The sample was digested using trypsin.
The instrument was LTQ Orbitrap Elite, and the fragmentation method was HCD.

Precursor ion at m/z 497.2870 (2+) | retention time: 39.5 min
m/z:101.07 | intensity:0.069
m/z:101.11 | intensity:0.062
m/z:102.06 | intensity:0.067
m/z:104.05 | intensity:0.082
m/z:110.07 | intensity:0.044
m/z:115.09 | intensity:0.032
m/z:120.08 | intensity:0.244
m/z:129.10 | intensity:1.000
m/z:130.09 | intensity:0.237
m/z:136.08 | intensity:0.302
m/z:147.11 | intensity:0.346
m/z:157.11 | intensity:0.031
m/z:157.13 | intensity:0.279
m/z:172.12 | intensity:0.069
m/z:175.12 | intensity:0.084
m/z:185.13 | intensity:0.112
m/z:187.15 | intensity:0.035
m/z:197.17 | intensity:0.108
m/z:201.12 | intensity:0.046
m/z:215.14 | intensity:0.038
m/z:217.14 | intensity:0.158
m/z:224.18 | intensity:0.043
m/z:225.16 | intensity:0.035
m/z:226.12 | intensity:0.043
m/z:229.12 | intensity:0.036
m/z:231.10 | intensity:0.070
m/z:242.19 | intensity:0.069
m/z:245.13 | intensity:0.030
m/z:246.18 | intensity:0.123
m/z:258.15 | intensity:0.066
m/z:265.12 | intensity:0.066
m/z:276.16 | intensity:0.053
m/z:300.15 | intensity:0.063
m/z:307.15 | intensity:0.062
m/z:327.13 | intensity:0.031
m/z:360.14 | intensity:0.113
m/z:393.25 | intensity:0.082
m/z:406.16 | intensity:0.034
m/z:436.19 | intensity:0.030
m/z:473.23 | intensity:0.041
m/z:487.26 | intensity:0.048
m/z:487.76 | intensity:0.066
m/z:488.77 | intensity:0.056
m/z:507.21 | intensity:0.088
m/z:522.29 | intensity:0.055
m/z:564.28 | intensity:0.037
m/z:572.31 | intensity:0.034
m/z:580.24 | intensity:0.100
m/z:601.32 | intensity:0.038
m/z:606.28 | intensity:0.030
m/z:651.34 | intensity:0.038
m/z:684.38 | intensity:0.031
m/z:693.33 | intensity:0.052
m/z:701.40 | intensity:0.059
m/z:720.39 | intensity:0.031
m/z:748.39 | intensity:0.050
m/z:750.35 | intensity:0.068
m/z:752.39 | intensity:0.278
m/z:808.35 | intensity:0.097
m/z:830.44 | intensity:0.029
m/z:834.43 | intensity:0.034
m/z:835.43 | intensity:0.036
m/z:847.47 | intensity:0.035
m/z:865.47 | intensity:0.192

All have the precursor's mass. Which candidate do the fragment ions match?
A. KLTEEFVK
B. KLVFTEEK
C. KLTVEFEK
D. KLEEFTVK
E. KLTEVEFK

The answer is KLTEEFVK, option A. Looking at matched b and y ions, we get 10 for A, 6 for B, 7 for C, 7 for D and 7 for E.

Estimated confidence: confident
Marked peaks:
147.11,y1+
246.18,y2+
393.25,y3+
522.29,y4+
651.34,y5+
752.39,y6+
865.47,y7+
242.19,b2+
601.32,b5+
748.39,b6+
129.10,y1-H2O+
130.09,y1-NH3+
224.18,b2-H2O+
225.16,b2-NH3+
830.44,b7-NH3+
101.11,a1+
720.39,a6+
488.77,precursor-NH3++
360.14,internal TEE
406.16,internal EEF
473.23,internal LTEE
507.21,internal TEEF
102.06,E immonium
120.08,F immonium